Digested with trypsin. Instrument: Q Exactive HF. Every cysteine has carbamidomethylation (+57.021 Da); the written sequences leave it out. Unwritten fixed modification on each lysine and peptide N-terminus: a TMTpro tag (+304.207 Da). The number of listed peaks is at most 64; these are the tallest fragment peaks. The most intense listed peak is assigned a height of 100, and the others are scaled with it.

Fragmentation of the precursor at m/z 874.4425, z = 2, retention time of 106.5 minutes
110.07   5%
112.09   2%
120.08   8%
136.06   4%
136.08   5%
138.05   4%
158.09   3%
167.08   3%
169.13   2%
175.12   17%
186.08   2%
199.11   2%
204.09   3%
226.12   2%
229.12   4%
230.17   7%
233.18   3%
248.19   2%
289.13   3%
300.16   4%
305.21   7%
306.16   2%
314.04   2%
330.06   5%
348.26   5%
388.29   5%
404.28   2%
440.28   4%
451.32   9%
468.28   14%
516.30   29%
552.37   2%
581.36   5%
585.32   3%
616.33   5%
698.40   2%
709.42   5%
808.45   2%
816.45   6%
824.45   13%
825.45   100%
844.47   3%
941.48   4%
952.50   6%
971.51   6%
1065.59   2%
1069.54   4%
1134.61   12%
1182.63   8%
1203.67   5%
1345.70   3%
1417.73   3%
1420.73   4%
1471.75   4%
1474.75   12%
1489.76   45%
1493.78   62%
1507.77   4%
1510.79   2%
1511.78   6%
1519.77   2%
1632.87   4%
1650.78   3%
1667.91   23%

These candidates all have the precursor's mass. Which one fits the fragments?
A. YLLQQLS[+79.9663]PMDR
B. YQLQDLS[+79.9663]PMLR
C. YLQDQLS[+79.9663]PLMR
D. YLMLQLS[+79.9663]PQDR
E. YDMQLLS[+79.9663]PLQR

C, YLQDQLS[+79.9663]PLMR.

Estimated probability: 0.99
Explained peaks: 825.45 precursor-H3PO4^2+ | 516.30 y4 | 175.12 y1 | 468.28 b1 | 824.45 b4 | 1134.61 b7-H3PO4 | 1182.63 y10-H3PO4 | 305.21 tag ion | 952.50 b5 | 581.36 b2 | 709.42 b3 | 136.08 immonium Y | 440.28 a1 | 941.48 y8-H3PO4 | 1069.54 y9-H3PO4 | 585.32 y5-H3PO4 | 289.13 y2-NH3 | 158.09 y1-NH3 | 306.16 y2 | 698.40 y6-H3PO4 | 1065.59 b6 | 112.09 immonium R-NH3